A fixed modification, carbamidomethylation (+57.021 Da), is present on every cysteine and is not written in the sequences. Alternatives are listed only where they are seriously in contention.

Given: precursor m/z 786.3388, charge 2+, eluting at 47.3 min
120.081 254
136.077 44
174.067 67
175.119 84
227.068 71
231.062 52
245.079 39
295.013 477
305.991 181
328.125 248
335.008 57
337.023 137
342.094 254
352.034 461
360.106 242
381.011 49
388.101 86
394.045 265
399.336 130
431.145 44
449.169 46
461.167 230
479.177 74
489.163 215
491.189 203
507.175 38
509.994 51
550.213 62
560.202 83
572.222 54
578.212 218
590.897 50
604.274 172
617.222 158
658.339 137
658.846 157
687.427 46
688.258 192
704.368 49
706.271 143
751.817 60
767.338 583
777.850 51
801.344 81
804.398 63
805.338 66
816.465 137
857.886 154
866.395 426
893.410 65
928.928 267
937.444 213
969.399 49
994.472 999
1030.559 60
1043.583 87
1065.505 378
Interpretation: EDDFAGAVYIYHGD
Assignment confidence: almost certain
Calculated monoisotopic mass: 1570.6576 Da
Error: +3.5 ppm
Share of listed intensity explained: 54%
Backbone bonds with an ion: 10 of 13
Observed mass: 1570.663 Da
Stretches of unproven order: E1-D2, H12-D14
Peak identities:
| m/z | ion |
|---|---|
| 994.472 | y9 |
| 767.338 | y6 |
| 1065.505 | y10 |
| 120.081 | imm F |
| 342.094 | b3-H2O |
| 328.125 | y3 |
| 360.106 | b3 |
| 578.212 | b5 |
| 489.163 | b4-H2O |
| 937.444 | y8 |
| 491.189 | y4 |
| 688.258 | b7-H2O |
| 604.274 | y5 |
| 617.222 | b6-H2O |
| 706.271 | b7 |
| 560.202 | b5-H2O |
| 479.177 | a4 |
| 227.068 | b2-H2O |
| 805.338 | b8 |
| 550.213 | a5 |
| 231.062 | internal DD |
| 449.169 | internal DDFA |
| 136.077 | imm Y |
| 245.079 | b2 |
| 507.175 | b4 |

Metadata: Organism: Homo sapiens. Precursors were fragmented using HCD.